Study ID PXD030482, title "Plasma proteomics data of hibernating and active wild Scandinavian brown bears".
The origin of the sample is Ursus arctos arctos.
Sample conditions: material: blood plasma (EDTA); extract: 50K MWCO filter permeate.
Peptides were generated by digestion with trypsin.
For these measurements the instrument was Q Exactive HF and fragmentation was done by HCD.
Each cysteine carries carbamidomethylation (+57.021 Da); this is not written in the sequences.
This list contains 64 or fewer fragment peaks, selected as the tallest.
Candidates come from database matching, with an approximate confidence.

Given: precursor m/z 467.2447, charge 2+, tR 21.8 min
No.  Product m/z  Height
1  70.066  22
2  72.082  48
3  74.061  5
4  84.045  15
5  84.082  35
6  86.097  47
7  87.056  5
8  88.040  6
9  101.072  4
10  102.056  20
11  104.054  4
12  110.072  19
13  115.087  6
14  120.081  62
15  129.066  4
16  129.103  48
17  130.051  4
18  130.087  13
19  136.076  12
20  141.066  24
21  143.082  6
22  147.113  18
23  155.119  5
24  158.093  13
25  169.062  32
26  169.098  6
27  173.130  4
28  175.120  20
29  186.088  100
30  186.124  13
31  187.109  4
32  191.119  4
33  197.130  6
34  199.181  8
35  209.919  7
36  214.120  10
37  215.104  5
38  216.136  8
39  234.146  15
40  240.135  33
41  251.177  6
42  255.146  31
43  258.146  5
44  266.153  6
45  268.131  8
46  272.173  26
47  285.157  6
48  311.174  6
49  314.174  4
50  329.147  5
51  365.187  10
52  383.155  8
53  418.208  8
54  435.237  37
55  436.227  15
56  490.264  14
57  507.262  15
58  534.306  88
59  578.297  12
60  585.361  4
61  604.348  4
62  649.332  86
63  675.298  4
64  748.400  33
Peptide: ANVDVYPR (99%)
Explained intensity: 54%
Backbone bonds with an ion: 6 of 7
Protein: Complement factor H-related protein 5 isoform X1 (CFHR5, A0A384BM02)
Ions assigned: [(70.07, "immonium P"), (72.08, "immonium V"), (87.06, "immonium N"), (88.04, "immonium D"), (136.08, "immonium Y"), (158.09, "a2"), (169.06, "b2-NH3"), (175.12, "y1"), (186.09, "b2"), (186.12, "internal NV-CO"), (187.11, "internal VD-CO"), (214.12, "internal NV"), (215.10, "internal VD"), (255.15, "y2-NH3"), (268.13, "b3-NH3"), (272.17, "y2"), (285.16, "b3"), (314.17, "internal VDV"), (329.15, "internal NVD"), (383.16, "b4-NH3"), (418.21, "y3-NH3"), (435.24, "y3"), (534.31, "y4"), (649.33, "y5"), (748.40, "y6")]
Another precursor seems to contribute: SKNSEEFAAAMSK/3 at m/z 467.22, with y1 147.11, b2 216.14, y2 234.15, y3 365.19, y4 436.23, y5 507.26, y6 578.30, b6 675.30